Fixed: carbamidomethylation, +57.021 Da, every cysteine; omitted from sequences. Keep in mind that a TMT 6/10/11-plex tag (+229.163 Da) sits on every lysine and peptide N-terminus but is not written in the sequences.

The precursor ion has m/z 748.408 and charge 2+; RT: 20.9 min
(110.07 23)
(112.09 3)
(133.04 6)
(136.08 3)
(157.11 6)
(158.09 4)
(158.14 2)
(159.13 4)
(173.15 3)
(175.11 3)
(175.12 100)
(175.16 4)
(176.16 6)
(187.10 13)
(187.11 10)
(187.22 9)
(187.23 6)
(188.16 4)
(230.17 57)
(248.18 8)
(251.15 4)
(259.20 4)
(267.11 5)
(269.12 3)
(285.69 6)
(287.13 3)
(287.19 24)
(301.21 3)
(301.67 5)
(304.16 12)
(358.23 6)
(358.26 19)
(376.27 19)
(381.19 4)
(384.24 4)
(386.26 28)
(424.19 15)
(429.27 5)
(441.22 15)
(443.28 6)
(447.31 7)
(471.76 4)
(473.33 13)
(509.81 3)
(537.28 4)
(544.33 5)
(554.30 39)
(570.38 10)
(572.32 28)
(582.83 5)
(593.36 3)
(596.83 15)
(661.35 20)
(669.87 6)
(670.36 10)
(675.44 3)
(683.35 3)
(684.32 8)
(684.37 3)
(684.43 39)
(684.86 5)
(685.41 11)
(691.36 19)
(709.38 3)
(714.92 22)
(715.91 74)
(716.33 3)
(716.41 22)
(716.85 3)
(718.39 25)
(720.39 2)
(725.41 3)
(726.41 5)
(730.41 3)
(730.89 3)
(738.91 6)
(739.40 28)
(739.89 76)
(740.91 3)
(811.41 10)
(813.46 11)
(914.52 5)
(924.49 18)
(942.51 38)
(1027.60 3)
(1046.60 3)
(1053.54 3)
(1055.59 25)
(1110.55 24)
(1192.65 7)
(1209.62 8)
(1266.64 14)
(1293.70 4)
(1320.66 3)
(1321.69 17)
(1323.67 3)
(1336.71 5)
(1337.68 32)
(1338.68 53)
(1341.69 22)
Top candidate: GVGELQEIHER (prob. 99%)
Modifications: only the fixed ones; Elemental formula: C61[13C]4H107N18[15N]O21; Matched intensity: 56%; Protein: succinate dehydrogenase (DQK91_19490, A0A6P1ZEP4); Residues: 492-502; Species: Oceanidesulfovibrio marinus; Observed mass: 1494.801 Da; Order not fixed by the main ion series: none
Peak assignments: {"110.07": "imm. H", "112.09": "imm. R-NH3", "157.11": "y1-H2O", "158.09": "y1-NH3", "175.12": "y1", "230.17": "intact tag", "251.15": "internal IH", "259.20": "a1", "267.11": "internal HE", "287.13": "y2-NH3", "287.19": "b1", "304.16": "y2", "358.26": "a2", "386.26": "b2", "424.19": "y3-NH3", "441.22": "y3", "443.28": "b3", "537.28": "y4-NH3", "544.33": "a4", "554.30": "y4", "572.32": "b4", "596.83": "b9 2+", "661.35": "b10 2+", "683.35": "y5", "685.41": "b5", "739.40": "parent-H2O 2+", "739.89": "parent-NH3 2+", "811.41": "y6", "813.46": "b6", "914.52": "a7", "924.49": "y7", "942.51": "b7", "1027.60": "a8", "1053.54": "y8", "1055.59": "b8", "1110.55": "y9", "1192.65": "b9", "1209.62": "y10", "1293.70": "a10", "1321.69": "b10"}

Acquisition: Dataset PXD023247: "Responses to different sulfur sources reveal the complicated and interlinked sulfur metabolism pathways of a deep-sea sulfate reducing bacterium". Sample origin: Oceanidesulfovibrio marinus. The sample: run type: fraction series; strain: CS1; material: cells. For digestion, trypsin was used. Instrument: Q Exactive Plus, HCD.